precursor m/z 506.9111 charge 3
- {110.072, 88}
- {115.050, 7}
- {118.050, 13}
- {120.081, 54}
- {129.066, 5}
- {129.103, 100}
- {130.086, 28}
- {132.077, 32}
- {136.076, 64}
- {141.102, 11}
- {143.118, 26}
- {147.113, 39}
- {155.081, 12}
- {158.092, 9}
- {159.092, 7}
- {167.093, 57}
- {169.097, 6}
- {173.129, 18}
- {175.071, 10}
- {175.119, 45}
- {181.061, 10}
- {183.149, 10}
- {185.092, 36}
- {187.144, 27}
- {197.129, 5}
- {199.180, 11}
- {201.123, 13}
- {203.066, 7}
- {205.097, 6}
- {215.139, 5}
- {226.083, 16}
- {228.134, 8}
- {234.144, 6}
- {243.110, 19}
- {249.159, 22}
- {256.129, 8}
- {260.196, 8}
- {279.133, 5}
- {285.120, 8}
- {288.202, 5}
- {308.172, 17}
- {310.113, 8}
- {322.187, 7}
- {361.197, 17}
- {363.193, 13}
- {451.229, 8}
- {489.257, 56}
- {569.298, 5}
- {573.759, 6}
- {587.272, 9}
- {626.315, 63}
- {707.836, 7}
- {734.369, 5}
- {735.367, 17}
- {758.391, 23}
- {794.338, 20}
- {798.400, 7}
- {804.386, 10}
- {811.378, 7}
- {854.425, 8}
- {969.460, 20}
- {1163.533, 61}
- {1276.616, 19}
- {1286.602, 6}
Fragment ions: y1 +R 175.119 | y2 +W 361.197 | y3 +Q 489.257 | y4 +H 626.315 | y5(2+) +V 363.193 | y6 +E 854.425 | y7 +D 969.460 | y8 +H[Carbamidomethyl] 1163.533 | y9 +L 1276.616 | b2 +NQ 243.110 | b6 794.338 | y1-NH3 158.092 | y8-NH3(2+) 573.759 | b2-NH3 226.083 | imm(H) 110.072 | imm(W) 159.092
Likeliest peptide: NQLH[Carbamidomethyl]DEVHQWR (0.90)
Modified residues: carbamidomethylation on H4; Molecular formula: C65H95N23O20; Calculated monoisotopic mass: 1517.7124 Da; Share of listed intensity explained: 36%; Bonds covered: 9 of 10; Protein match: Neuroendocrine convertase 2 (Pcsk2, P21661); Residues: 419-429; Organism: Mus musculus

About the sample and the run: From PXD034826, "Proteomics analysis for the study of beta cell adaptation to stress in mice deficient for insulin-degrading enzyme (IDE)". Organism: Mus musculus. Sample details: strain: NOD; material: pancreatic islets. The protein sample was treated with trypsin for digestion. The measurements were made on timsTOF. These are deconvoluted peaks, so an ion of higher charge, the precursor included, can appear at its 1+ m/z.